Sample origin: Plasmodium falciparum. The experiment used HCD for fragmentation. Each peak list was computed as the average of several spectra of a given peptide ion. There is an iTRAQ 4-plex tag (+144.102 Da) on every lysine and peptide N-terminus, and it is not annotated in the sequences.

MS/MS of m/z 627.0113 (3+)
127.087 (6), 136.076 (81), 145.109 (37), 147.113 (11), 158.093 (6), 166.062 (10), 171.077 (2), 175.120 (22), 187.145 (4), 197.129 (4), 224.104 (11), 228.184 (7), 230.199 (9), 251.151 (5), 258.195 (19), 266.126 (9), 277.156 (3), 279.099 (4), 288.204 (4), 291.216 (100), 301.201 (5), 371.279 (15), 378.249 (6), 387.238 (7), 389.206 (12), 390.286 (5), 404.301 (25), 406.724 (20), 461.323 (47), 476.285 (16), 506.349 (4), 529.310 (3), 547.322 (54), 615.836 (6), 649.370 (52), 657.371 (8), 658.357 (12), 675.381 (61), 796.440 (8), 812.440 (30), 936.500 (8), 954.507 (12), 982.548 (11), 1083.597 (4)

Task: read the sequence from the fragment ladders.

The precursor, m/z 627.0113 with charge state 3+, has neutral mass 1878.012 Da.

Reading the y ions from the C-terminus, with water plus a proton (19.018) as the start:
y1 175.120: +156.102 = R
y2 288.204: +113.084 = L/I
y4 476.285: +188.081 = a gap, perhaps G + M, or S + T
y5 547.322: +71.037 = A
y6 675.381: +128.059 = Q
y7 812.440: +137.059 = H
y9 982.548: +170.108 = a gap, perhaps A + V, or G + L/I
y10 1083.597: +101.049 = T
Remainder from the last y ion to MH+: 795.42 = a gap of unknown composition

b fragments, read from the N-terminus, starting with one proton (1.007):
b1 258.195: +257.188 = L/I with the terminal +144.10
b2 371.279: +113.084 = L/I
b4 649.370: +278.091 = a gap, perhaps D + Y, or F + M, or M + M(+15.99)
b5 796.440: +147.070 = F
b7 954.507: +158.067 = a gap, perhaps A + S, or G + T

Between the cleavages of b 954.507 and y 982.548, by the precursor mass: 57.03 = G
Between the cleavages of b 954.507 and y 812.440, by the precursor mass: 113.08 = L/I

The steps fix LL{278.091}FTGLHQA{188.081}LR, where a mass stands for residues that they leave open. I and L are not distinguished.

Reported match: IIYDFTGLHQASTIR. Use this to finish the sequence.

278.091 = YD (calculated 278.090)
188.081 = ST (calculated 188.080)
Whole peptide: calculated 1878.012 Da, measured 1878.012.

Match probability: 0.99
Matched peaks:
136.076  imm(Y)
145.109  tag ion
158.093  y1-NH3
175.120  y1
230.199  a1
251.151  int(LH)
258.195  b1
266.126  int(HQ)
277.156  int(IY)
279.099  int(YD)
288.204  y2
371.279  b2
406.724  y7²⁺
476.285  y4
506.349  a3
529.310  y5-H2O
547.322  y5
615.836  y11²⁺
649.370  b4
657.371  y6-H2O
658.357  y6-NH3
675.381  y6
796.440  b5
812.440  y7
936.500  b7-H2O
954.507  b7
982.548  y9
1083.597  y10